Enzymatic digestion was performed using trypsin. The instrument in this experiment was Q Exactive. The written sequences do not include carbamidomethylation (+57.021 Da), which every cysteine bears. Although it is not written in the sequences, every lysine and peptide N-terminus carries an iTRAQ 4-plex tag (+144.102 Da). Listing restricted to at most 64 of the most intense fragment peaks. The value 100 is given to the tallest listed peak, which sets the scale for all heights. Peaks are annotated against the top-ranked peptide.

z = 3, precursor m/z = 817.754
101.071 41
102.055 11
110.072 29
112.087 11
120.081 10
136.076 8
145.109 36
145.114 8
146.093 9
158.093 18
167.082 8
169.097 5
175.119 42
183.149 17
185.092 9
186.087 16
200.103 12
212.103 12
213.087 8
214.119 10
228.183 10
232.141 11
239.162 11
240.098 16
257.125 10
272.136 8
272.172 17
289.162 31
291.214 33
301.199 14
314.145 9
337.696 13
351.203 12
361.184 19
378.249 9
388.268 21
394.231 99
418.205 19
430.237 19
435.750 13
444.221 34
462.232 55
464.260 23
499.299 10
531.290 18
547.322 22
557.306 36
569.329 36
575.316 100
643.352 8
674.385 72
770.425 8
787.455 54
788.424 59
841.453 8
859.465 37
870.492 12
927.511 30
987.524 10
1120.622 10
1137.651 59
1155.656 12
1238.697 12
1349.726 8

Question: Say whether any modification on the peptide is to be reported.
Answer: Yes: phosphorylation on T14.

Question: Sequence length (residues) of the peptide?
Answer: 19 residues long.

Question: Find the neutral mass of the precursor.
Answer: Neutral mass = 3 × (m/z − 1.00728) = 2450.240 Da.

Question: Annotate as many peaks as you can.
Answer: 175.119 y1 +R, 289.162 y2 +N, 418.205 y3 +E, 787.455 y5 +PK, 394.231 y5²⁺, 232.141 b1 +S, 361.184 b2 +E, 462.232 b3 +T, 575.316 b4 +L, 674.385 b5 +V, 788.424 b6 +N, 859.465 b7 +A, 987.524 b8 +Q, 158.093 y1-NH3, 272.136 y2-NH3, 870.492 y6-H3PO4, 435.750 y6-H3PO4²⁺, 927.511 y7-H3PO4, 464.260 y7-H3PO4²⁺, 1137.651 y9-H3PO4, 569.329 y9-H3PO4²⁺, 1238.697 y10-H3PO4, 444.221 b3-H2O, 557.306 b4-H2O, 770.425 b6-H2O, 841.453 b7-H2O, 547.322 a4, 186.087 internal NA, 200.103 internal AQ, 214.119 internal VN, 257.125 internal QQ, 314.145 internal NAQ, 499.299 internal PKE, 101.071 imm. Q, 102.055 imm. E, 112.087 imm. R-NH3, 145.109 cleaved tag

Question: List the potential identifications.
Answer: SETLVNAQQTPLGT(ph)PKENR
Conf.: 99%

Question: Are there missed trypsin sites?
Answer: Cleavage was missed after K16, for a total of 1.

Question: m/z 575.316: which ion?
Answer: Assignment for m/z 575.316: b4, i.e. the first 4 residues (SETL), charge 1+.

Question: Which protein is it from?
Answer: Paralemmin-1 (Palm, Q9Z0P4), residues 132 to 150.

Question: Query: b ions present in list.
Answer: b1, b2, b3, b4, b5, b6, b7 and b8.